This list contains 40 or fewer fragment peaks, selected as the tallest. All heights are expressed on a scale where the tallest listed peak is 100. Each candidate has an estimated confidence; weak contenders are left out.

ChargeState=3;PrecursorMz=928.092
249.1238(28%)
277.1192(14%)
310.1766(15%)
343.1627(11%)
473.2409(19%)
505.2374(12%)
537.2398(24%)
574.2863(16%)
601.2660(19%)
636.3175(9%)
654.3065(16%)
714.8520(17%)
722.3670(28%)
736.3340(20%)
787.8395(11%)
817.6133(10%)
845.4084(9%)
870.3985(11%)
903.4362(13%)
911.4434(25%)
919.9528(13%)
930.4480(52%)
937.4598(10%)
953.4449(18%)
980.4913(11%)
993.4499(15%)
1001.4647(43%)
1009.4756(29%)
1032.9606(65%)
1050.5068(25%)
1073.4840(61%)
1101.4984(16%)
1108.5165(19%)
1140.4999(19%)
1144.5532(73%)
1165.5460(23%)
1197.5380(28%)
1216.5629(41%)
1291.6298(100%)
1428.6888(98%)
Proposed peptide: EFLNDVC(+57.02)TDM(+15.99)IHFTNQNLTYYK
Match probability: 0.90
Molecular formula: C123H180N30O40S2; Bonds covered: 8 of 21; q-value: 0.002; Protein match: ATP-binding cassette sub-family F member 1 (BN1205_010090, A0A0F7URF8); Organism: Toxoplasma gondii; Measured neutral mass: 2781.254 Da; Order not shown by the fragments: E1-F2, L3-V6, C7-I11, T14-L18, Y21-K22
Peak annotations: 1291.6298 -> y10, 1428.6888 -> y11, 1144.5532 -> y9, 1032.9606 -> y16^2, 1073.4840 -> y17-H2O^2, 249.1238 -> a2, 473.2409 -> y3, 601.2660 -> b5-H2O, 714.8520 -> y11^2, 574.2863 -> y4, 310.1766 -> y2, 277.1192 -> b2, 343.1627 -> internal LND

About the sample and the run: Species listed for the study: Homo sapiens and Toxoplasma gondii RH. Sample conditions: strain: RH AP2XII-1 mAID / AP2XI-2 mAID; material: infected human foreskin fibroblast cells; genotype: AP2XII-1 and AP2XI-2 conditional double knockdown (auxin-inducible degron); treatment: indole-3-acetic acid (AP2 depletion); time: 48 h; medium: DMEM with 10% fetal bovine serum. The protease here was trypsin. The peptides were measured on Q Exactive HF.